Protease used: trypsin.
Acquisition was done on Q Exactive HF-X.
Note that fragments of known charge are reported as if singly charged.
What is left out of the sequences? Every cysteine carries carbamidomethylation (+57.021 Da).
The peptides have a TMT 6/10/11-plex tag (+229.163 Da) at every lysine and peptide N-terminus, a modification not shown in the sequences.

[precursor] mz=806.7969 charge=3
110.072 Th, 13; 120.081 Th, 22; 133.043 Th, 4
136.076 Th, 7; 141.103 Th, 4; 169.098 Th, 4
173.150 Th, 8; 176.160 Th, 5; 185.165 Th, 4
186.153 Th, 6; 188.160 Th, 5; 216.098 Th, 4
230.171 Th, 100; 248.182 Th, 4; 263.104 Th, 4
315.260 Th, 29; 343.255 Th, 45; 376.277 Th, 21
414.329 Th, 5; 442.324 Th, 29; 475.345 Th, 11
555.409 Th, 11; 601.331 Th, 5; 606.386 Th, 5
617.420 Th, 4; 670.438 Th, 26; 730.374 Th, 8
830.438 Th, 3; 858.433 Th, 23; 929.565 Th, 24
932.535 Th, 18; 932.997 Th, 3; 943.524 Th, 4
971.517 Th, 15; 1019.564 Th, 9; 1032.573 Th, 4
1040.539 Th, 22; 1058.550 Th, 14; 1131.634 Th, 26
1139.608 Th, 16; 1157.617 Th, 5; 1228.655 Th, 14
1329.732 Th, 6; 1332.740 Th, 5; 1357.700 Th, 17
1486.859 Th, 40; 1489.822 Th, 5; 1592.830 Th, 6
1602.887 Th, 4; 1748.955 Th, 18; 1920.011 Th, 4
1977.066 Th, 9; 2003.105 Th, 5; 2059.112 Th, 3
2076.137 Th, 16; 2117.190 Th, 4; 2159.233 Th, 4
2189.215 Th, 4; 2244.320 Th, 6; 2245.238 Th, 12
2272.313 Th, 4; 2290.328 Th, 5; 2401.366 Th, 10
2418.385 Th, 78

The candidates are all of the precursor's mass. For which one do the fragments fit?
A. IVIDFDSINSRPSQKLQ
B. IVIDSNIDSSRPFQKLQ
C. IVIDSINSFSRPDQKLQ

Choice A, IVIDFDSINSRPSQKLQ. Number of matched b and y ions: 15 for A, 10 for B and 10 for C.

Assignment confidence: 0.99
Matched peaks: {"imm(F)": 120.08, "tag ion": 230.17, "a1": 315.26, "b1": 343.26, "a2": 414.33, "b2": 442.32, "b3": 555.41, "y3": 617.42, "b4": 670.44, "y6": 929.57, "b6": 932.54, "b7": 1019.56, "y11": 1486.86, "b11": 1489.82, "y13": 1748.96, "y15": 1977.07, "y16-NH3": 2059.11, "y16": 2076.14, "b15": 2159.23, "a16": 2244.32, "b16": 2272.31, "precursor": 2418.39}